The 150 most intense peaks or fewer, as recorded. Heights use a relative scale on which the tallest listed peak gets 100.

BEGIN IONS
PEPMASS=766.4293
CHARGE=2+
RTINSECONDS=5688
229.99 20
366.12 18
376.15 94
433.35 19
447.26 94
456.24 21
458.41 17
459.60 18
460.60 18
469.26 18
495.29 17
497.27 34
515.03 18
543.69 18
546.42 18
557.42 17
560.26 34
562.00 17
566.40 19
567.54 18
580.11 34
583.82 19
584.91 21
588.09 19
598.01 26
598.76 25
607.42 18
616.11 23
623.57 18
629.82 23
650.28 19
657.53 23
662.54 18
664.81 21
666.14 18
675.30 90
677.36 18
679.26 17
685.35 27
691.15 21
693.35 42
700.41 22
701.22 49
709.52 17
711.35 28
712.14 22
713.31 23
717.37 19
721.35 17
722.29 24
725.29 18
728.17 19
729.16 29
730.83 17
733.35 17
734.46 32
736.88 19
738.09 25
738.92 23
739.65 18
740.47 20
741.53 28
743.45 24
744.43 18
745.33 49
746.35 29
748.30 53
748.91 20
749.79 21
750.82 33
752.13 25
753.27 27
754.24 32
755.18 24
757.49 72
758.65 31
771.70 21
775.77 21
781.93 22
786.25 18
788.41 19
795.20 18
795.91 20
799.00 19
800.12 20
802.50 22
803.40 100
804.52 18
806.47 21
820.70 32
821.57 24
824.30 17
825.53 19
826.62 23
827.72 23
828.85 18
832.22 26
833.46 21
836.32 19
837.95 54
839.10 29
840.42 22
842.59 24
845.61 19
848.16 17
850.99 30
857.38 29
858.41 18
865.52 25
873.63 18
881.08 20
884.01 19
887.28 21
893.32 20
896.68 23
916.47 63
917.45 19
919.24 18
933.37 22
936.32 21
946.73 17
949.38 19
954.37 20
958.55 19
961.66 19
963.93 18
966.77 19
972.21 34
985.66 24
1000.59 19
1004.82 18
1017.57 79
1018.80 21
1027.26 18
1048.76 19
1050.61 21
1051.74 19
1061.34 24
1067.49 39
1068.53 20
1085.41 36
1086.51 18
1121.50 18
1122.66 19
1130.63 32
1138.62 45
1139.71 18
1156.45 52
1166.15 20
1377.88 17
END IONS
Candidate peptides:
1) EGSQLTLQDLAK[+229.1629]: 99%
Formula: C63[13C]4H115N16[15N]O23; Theoretical neutral mass: 1530.8456 Da; Mass error: -1.0 ppm; Share of listed intensity explained: 24%; Bond coverage: 8 of 11; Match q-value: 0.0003; Protein: Glutathione hydrolase 5 proenzyme (GGT5, P36269); Protein's organism: Homo sapiens
Fragment annotation:
- 376.15: y1
- 447.26: y2
- 560.26: y3
- 616.11: b6
- 675.30: y4
- 757.49: precursor-H2O 2+
- 803.40: y5
- 804.52: y5 M+1
- 857.38: b8
- 858.41: b8 M+1
- 916.47: y6
- 917.45: y6 M+1
- 954.37: b9-H2O
- 972.21: b9
- 1017.57: y7
- 1085.41: b10
- 1086.51: b10 M+1
- 1130.63: y8
- 1156.45: b11

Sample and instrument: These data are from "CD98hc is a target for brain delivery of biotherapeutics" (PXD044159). Sample origin: Homo sapiens. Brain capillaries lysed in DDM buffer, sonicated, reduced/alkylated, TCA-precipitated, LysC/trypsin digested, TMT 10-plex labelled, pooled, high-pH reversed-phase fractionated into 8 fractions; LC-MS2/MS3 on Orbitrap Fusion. The proteins were cleaved with trypsin. The instrument was Orbitrap Fusion, and the fragmentation method was CID. Fragment masses are of low resolution, good to about 0.5 m/z.